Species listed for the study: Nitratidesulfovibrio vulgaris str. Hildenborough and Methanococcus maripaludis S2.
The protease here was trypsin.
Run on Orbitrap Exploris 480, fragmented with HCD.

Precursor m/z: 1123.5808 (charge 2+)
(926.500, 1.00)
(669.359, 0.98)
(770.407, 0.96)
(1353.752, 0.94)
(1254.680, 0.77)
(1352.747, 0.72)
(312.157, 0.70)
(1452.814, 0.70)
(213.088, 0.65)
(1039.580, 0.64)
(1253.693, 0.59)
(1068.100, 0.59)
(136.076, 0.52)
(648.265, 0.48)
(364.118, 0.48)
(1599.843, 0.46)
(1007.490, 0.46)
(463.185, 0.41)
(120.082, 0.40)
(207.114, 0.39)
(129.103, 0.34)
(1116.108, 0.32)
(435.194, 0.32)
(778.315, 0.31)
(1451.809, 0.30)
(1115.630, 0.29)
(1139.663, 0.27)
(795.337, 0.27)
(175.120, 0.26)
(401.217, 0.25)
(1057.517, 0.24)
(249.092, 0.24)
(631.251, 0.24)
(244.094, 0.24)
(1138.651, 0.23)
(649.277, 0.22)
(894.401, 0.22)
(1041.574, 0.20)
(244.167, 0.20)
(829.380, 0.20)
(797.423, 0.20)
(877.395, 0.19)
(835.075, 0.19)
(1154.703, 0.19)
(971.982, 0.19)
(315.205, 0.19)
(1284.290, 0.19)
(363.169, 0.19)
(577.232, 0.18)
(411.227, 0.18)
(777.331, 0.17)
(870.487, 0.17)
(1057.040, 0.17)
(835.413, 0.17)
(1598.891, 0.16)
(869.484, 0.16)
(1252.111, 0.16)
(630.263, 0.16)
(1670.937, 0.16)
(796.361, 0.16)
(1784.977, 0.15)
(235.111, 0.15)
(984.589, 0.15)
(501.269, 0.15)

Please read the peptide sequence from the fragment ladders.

Converting the precursor at m/z 1123.5808 (2+) to neutral mass gives 2245.147 Da.

y-ion series, C-terminus onward, starting at 19.018 (water plus a proton):
y2 244.167: +225.149 = tentatively K + P, order unknown
y3 315.205: +71.038 = A
y ion 501.269: +186.064 = tentatively W, or A + D, or E + G, order unknown
y ion 669.359: +168.090 = tentatively A + P, order unknown
y ion 770.407: +101.048 = T
y ion 869.484: +99.077 = V
y ion 926.500: +57.016 = G
y ion 1039.580: +113.080 = L/I
y ion 1138.651: +99.071 = V
y ion 1253.693: +115.042 = D
y ion 1352.747: +99.054 = V
y ion 1451.809: +99.062 = V
y ion 1598.891: +147.082 = F
Whole peptide (MH+) minus the last y ion: 647.26 = residues left unassigned

b-ion ladder, read starting at the N-terminus, from a single proton (1.007):
b2 249.092: +248.085 = tentatively M(+15.99) + T, order unknown
b3 364.118: +115.026 = D
b4 463.185: +99.067 = V
b5 577.232: +114.047 = N
b6 648.265: +71.033 = A
b7 795.337: +147.072 = F
b8 894.401: +99.064 = V

The steps fix [gap 248.085]DVNAFVVDVLGVT[gap 168.090][gap 186.064]A[gap 225.149], where a mass stands for residues that they leave open. Read L as L or I.

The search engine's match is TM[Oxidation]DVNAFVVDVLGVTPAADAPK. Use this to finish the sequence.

- TM[Oxidation]: calculated 248.083, observed 248.085
- PA: calculated 168.090, observed 168.090
- AD: calculated 186.064, observed 186.064
- PK: calculated 225.148, observed 225.149
Total: 2245.130 Da calculated, 2245.147 Da from the precursor.

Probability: 99%
Fragment ions: y2 (244.17), y3 (315.21), y5 (501.27), y7 (669.36), y8 (770.41), y9 (869.48), y10 (926.50), y11 (1039.58), y12 (1138.65), y13 (1253.69), y14 (1352.75), y15 (1451.81), y16 (1598.89), b2 (249.09), b3 (364.12), b4 (463.19), b5 (577.23), b6 (648.27), b7 (795.34), b8 (894.40), y1-H2O (129.10), b6-H2O (630.26), b6-NH3 (631.25), b7-H2O (777.33), b7-NH3 (778.32), a4 (435.19), F immonium (120.08), y9 iso1 (870.49), y12 iso1 (1139.66), y14 iso1 (1353.75)